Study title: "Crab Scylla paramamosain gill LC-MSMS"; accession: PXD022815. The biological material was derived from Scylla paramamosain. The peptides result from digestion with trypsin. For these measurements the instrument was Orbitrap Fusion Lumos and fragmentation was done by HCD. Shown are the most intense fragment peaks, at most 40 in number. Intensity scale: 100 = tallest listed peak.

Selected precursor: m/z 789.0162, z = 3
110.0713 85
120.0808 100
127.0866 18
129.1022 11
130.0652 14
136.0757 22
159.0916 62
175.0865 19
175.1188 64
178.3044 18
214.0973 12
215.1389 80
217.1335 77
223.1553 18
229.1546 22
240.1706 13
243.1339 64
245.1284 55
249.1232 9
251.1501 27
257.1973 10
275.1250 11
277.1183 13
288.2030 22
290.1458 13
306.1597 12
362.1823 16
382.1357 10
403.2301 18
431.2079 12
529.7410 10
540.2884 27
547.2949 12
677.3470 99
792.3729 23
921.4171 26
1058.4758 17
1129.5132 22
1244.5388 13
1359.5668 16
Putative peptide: LEFPFWWDDAHEDHHIDR (0.99)
Mods: none
Chemical formula: C110H141N29O31
Calculated monoisotopic mass: 2364.0348 Da
Precursor error: -3.4 ppm
Cleavages seen: 12 of 17
Peptide ends: one end was not made by the enzyme
Labelled peaks: 175.1188 = y1; 290.1458 = y2; 403.2301 = y3; 540.2884 = y4; 677.3470 = y5; 792.3729 = y6; 921.4171 = y7; 1058.4758 = y8; 529.7410 = y8^2; 1129.5132 = y9; 1244.5388 = y10; 1359.5668 = y11; 243.1339 = b2; 215.1389 = a2; 217.1335 = internal FP-CO; 223.1553 = internal HI-CO; 245.1284 = internal FP; 249.1232 = internal EF-CO; 251.1501 = internal HI; 275.1250 = internal HH; 277.1183 = internal EF; 382.1357 = internal HED; 431.2079 = internal PFW; 110.0713 = imm H; 120.0808 = imm F; 159.0916 = imm W